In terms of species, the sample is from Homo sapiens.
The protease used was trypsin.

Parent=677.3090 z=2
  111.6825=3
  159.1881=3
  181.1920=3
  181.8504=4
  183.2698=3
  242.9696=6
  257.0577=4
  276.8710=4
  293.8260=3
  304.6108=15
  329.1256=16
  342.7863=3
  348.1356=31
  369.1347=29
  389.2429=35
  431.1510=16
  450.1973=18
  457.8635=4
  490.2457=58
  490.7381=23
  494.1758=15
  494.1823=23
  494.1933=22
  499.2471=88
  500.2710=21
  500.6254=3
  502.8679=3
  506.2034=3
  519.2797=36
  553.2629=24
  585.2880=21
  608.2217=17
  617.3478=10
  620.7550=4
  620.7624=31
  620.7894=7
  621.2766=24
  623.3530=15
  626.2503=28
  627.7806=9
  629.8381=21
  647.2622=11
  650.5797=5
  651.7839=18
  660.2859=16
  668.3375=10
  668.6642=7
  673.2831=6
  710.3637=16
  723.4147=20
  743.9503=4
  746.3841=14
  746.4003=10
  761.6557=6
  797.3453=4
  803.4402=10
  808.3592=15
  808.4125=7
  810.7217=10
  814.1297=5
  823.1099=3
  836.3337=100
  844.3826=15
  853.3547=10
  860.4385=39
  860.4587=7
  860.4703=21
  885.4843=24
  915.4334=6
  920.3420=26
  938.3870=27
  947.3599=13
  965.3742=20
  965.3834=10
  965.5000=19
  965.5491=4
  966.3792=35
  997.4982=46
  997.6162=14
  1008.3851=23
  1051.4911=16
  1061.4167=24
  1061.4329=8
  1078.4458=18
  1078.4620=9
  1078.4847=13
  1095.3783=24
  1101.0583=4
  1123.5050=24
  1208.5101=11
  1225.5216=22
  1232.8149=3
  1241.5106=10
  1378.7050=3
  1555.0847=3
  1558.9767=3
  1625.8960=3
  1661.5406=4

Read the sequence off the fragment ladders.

For the precursor at m/z 677.3090 in charge state 2+, the neutral mass is 1352.603 Da.

Reading from the C-terminal end, the y series starts at water plus a proton (19.018):
y 389.2429: +370.2251 = a gap, not read here
y 617.3478: +228.1049 = a mass that would fit D + L/I, or E + V, or M + P, or N + N
y 746.4003: +129.0525 = E
y 860.4385: +114.0382 = N
y 997.4982: +137.0597 = H
Gap between the last y ion and the whole peptide (MH+): 356.11 = a gap, not read here

From a start of one proton (1.007), the b ions read from the N-terminal end:
b 494.1823: +493.1750 = a gap, not read here
b 608.2217: +114.0394 = N
b 836.3337: +228.1120 = a mass that would fit D + L/I, or E + V, or M + P
b 965.3742: +129.0405 = E
b 1078.4620: +113.0878 = L/I
Interval from the last b ion to the full peptide (MH+ less H2O): 257.14 = a mass that would fit E + K, or R + T

From b 836.3337, y 617.3478 and the neutral mass: 99.06 = V

So far the sequence reads [356.11]HNEVEL[257.14], with masses in place of the unread parts. Leu and Ile weigh the same, so both are written L.

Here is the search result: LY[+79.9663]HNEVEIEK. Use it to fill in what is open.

LY[+79.9663] weighs 356.114, for the gap of 356.11.
EK weighs 257.138, for the gap of 257.14.
Whole peptide: calculated 1352.601 Da, measured 1352.603.

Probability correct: 0.99
Ion assignments:
ion	m/z
a(2)	329.1256
b(5)^2	369.1347
y(3)	389.2429
y(8)-H2O^2	490.2457
y(8)-NH3^2	490.7381
b(3)	494.1823
y(8)^2	499.2471
y(4)-H2O	500.2710
b(4)	608.2217
y(5)	617.3478
y(9)^2	620.7624
y(6)	746.4003
b(6)	836.3337
y(7)	860.4385
b(7)-H2O	947.3599
b(7)	965.3742
y(8)	997.4982
b(8)-NH3	1061.4329
b(8)	1078.4620